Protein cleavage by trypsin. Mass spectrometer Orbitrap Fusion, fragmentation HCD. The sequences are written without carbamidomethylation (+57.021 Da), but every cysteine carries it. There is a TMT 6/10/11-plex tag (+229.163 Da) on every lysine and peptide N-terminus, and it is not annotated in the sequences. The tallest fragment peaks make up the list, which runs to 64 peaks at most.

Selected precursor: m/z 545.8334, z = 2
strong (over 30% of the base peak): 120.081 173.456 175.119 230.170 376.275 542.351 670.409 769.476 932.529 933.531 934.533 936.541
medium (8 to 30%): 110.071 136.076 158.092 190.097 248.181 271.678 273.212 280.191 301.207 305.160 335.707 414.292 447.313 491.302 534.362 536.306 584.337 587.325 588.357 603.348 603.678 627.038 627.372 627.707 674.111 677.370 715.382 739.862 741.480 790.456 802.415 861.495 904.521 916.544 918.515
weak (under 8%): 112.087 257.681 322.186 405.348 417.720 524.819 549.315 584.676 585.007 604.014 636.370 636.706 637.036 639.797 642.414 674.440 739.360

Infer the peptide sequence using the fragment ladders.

The precursor m/z of 545.8334 at charge 2+ translates to a neutral mass of 1089.652 Da.

The y ladder begins at 19.018 (water plus a proton) and is read from the C-terminus:
y1 175.119: +156.101 = R
y2 322.186: +147.067 = F
y4 549.315: +227.129 = maybe A + R, or L/I + N, or Q + V; order not shown
y5 677.370: +128.055 = Q
y6 790.456: +113.086 = L/I
Whole peptide (MH+) minus the last y ion: 300.20 = A with the terminal +229.16

The b ions, taken from the N-terminus, build up from a proton (1.007):
b1 301.207: +300.200 = A with the terminal +229.16
b2 414.292: +113.085 = L/I
b3 542.351: +128.059 = Q
b4 670.409: +128.058 = Q
b5 769.476: +99.067 = V
b6 916.544: +147.068 = F
MH+ less water exceeds the last b ion by 156.10, corresponding to R

ALQQVFR matches; calculated mass 1089.650 Da. The mass differences alone cannot distinguish L from I.

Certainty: confident
Fragment annotation: 670.41 [b4]; 175.12 [y1]; 769.48 [b5]; 230.17 [cleaved tag]; 542.35 [b3]; 120.08 [imm F]; 305.16 [y2-NH3]; 916.54 [b6]; 790.46 [y6]; 414.29 [b2]; 301.21 [b1]; 677.37 [y5]; 158.09 [y1-NH3]; 273.21 [a1]; 741.48 [a5]; 322.19 [y2]; 112.09 [imm R-NH3]; 549.32 [y4]; 642.41 [a4]